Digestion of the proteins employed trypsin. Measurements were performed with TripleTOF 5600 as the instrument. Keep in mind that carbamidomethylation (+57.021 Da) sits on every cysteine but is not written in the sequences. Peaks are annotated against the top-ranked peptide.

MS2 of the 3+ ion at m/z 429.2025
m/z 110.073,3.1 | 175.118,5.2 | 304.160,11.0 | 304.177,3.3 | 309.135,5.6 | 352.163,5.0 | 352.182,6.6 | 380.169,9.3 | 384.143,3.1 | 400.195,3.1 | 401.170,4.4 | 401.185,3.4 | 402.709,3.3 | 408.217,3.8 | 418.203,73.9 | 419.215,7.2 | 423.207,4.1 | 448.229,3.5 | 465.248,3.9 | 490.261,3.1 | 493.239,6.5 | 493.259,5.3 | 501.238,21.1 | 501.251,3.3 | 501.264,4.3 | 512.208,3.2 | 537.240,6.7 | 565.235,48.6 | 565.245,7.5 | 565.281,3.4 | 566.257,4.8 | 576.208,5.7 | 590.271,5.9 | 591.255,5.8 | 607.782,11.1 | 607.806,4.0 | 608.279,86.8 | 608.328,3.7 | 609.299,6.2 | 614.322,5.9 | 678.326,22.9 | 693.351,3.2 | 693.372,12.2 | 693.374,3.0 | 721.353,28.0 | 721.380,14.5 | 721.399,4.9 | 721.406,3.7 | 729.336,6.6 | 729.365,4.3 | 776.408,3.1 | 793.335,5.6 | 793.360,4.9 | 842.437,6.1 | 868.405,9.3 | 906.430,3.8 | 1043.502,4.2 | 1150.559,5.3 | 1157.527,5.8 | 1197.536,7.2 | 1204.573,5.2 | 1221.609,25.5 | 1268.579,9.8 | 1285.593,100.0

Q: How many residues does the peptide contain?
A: It has 11 residues.

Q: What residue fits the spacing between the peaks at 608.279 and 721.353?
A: The step is 113.074; leucine or isoleucine (L/I) has residue mass 113.084 and matches it.

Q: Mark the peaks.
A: 110.073: Imm-H, 175.118: y(1), 304.160: y(2), 352.182: b(7)-H2O²⁺, 380.169: b(4), 400.195: y(3)-H2O, 401.185: y(3)-NH3, 418.203: y(3), 423.207: precursor-H2O³⁺, 493.259: b(5), 501.238: y(4)-CH4SO, 565.235: y(4), 590.271: b(6)-H2O, 591.255: b(6)-NH3, 607.782: y(10)²⁺, 608.279: b(6), 614.322: y(5)-CH4SO, 678.326: y(5), 693.372: a(7), 721.353: b(7), 793.360: y(6), 842.437: y(7)-CH4SO, 868.405: b(8), 906.430: y(7), 1043.502: y(8), 1150.559: y(10)-CH4SO, 1157.527: y(9), 1197.536: y(10)-NH3, 1285.593: precursor

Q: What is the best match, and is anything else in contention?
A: AGNHIDIM(+15.99)NER (confidence 99%)

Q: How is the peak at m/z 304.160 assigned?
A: At m/z 304.160 the ion is y(2), which denotes the last 2 residues (ER), charge 1+.

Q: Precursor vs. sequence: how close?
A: The mass error is -1.9 ppm, as the calculated m/z is 429.2033.

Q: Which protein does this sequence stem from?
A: Hemocyanin subunit L1 (A0A059TGC6), residues 332 to 342; the same sequence is also encoded elsewhere (other genes: 8).

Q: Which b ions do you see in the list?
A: b4, b5, b6, b7 and b8.